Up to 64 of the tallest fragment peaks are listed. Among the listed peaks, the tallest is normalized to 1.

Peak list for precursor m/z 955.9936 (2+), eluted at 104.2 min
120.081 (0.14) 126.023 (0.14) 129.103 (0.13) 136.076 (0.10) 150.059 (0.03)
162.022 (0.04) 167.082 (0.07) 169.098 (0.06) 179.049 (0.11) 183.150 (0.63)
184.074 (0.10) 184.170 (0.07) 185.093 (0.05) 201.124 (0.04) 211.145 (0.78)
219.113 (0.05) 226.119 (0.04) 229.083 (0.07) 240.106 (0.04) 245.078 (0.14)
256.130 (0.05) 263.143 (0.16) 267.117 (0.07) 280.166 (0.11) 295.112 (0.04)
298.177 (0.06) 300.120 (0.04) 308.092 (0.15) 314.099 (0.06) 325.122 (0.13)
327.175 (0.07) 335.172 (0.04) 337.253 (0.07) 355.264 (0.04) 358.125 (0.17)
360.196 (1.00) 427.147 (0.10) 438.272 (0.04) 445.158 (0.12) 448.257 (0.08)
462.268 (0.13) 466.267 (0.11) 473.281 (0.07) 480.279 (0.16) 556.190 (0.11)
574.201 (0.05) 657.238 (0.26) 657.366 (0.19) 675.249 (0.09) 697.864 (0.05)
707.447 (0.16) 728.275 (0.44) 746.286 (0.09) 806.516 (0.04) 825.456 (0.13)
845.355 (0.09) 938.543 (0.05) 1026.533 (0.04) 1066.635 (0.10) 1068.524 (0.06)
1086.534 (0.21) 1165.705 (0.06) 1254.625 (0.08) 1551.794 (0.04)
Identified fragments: 150.06 [y1 +M], 263.14 [y2 +L], 360.20 [y3 +P], 473.28 [y4 +L], 657.37 [y6 +PS], 825.46 [y8 +PA], 938.54 [y9 +L], 1066.64 [y10 +K], 1165.71 [y11 +V], 229.08 [b2 +[Acetyl]-AD], 358.13 [b3 +E], 445.16 [b4 +S], 574.20 [b5 +E], 675.25 [b6 +T], 746.29 [b7 +A], 845.36 [b8 +V], 1086.53 [b10 +KL], 1254.63 [b12 +PA], 1551.79 [b15 +PSL], 427.15 [b4-18], 556.19 [b5-18], 657.24 [b6-18], 728.28 [b7-18], 1068.52 [b10-18], 167.08 [int(PS-18)], 169.10 [int(PA)], 183.15 [int(LP-28)], 185.09 [int(PS)], 201.12 [int(SL)], 211.15 [int(LP)], 245.08 [int(DE)], 256.13 [int(APS)], 280.17 [int(PSL-18)], 298.18 [int(PSL)], 466.27 [int(PAPSL)]
Peptide: [Acetyl]-ADESETAVKLPAPSLPLM [0.99]
Formula: C84H139N19O29S; Share of listed intensity explained: 71%; Cleavages seen: 14 of 17; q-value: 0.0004; Neutral mass: 1909.973 Da; Stretches of unproven order: A1-D2, P11-A12, P13-S14

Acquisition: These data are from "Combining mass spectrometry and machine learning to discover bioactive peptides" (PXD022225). Organism: Mus musculus. The spectra come from peptides that were not subjected to protease digestion. The technique used to fragment the peptides was HCD.